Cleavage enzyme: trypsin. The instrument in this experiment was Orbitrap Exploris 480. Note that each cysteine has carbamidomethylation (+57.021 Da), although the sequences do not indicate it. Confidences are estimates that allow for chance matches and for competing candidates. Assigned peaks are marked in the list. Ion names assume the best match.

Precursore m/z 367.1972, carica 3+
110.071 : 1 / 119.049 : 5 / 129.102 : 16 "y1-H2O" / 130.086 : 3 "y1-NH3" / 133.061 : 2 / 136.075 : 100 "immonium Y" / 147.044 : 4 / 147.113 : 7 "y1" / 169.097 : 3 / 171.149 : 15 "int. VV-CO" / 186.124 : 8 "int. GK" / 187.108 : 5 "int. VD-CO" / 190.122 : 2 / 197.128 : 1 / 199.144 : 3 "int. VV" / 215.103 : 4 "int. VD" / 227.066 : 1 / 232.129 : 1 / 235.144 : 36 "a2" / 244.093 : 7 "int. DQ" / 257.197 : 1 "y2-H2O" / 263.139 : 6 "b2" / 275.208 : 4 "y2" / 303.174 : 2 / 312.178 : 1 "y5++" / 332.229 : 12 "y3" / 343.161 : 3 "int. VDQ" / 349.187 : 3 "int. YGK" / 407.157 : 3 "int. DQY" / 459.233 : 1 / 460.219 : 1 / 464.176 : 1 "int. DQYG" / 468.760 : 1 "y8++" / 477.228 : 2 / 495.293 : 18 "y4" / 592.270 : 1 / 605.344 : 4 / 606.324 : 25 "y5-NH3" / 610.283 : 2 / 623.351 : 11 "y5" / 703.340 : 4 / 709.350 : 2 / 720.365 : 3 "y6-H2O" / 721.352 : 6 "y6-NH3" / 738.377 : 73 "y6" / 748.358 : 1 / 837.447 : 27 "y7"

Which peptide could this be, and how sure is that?
YVVDQYGKK (very high, 99%)

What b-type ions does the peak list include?
b2.

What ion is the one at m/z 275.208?
mz=275.208; ion=y2; description=the last 2 residues (KK), charge 1+

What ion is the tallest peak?
m/z 136.075: immonium Y, the immonium ion of tyrosine.

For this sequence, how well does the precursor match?
The calculated m/z comes out at 367.1976, for an error of -1.1 ppm.